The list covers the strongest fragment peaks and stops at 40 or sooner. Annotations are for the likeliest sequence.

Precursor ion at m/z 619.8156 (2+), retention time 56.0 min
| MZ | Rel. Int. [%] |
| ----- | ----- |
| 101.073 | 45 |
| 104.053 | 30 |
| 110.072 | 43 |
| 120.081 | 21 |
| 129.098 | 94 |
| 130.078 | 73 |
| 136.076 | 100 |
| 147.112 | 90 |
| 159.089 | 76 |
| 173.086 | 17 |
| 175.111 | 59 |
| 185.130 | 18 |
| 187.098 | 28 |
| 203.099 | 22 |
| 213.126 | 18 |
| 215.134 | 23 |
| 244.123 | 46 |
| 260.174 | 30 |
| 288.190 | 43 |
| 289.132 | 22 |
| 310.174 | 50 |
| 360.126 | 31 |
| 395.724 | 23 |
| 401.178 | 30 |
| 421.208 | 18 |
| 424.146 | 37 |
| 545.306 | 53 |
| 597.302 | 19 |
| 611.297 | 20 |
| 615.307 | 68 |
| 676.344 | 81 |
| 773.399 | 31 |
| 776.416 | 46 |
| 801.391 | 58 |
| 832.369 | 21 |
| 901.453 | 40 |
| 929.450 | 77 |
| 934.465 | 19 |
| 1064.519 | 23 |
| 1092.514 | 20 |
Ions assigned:
136.076,Imm-Y
147.112,y1
159.089,Imm-W
310.174,y2
401.178,b3
421.208,y3-17
597.302,b5-18
611.297,p-17^2
615.307,b5
773.399,a6
801.391,b6
901.453,a7
929.450,b7
1064.519,y8-18
1092.514,b8
Shortlist: {"REDITWQYK": "90%"}
PTMs: none; Error: +6.1 ppm; Explained intensity: 43%; Backbone bonds with an ion: 5 of 8; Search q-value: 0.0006; Precursor neutral mass: 1237.617 Da

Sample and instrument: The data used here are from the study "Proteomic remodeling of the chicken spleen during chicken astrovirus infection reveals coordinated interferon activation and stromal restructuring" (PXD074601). The sample under study is from Gallus gallus. The sample: strain: specific-pathogen-free White Leghorn; material: spleen; time: 4 days post-infection. Protease used: trypsin. The mass spectrometer used for acquisition was Q Exactive.